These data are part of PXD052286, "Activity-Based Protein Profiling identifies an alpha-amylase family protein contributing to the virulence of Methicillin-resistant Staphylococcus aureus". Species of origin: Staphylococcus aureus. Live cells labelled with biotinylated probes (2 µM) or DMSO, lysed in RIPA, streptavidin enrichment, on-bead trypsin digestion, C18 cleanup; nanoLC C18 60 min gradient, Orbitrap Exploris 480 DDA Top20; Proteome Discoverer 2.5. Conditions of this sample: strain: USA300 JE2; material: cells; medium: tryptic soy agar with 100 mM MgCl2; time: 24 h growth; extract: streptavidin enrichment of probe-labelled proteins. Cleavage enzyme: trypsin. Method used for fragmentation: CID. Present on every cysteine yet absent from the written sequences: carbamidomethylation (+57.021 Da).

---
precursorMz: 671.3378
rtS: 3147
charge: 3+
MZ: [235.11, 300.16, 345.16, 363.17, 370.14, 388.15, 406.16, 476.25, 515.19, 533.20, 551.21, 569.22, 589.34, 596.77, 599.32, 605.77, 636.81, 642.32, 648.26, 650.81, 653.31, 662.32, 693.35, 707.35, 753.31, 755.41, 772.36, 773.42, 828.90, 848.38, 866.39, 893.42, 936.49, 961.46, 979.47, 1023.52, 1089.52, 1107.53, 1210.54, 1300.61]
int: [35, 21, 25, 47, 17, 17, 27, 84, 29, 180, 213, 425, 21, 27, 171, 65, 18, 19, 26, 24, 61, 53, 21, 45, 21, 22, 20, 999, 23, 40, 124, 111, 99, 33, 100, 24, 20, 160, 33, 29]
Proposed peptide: ILELMEAVDTYIPTPER and a sodium ion in place of a proton (+21.982 Da), position not fixed by the fragments
Est. probability: 0.40
Other contenders: something else (prob. 0.60)
Neutral mass: 2010.992 Da
Explained peaks: y5^2+ = 300.16; y5 = 599.32; y11^2+ = 642.32; y13^2+ = 772.36; y14^2+ = 828.90; y15^2+ = 893.42; b11 = 1300.61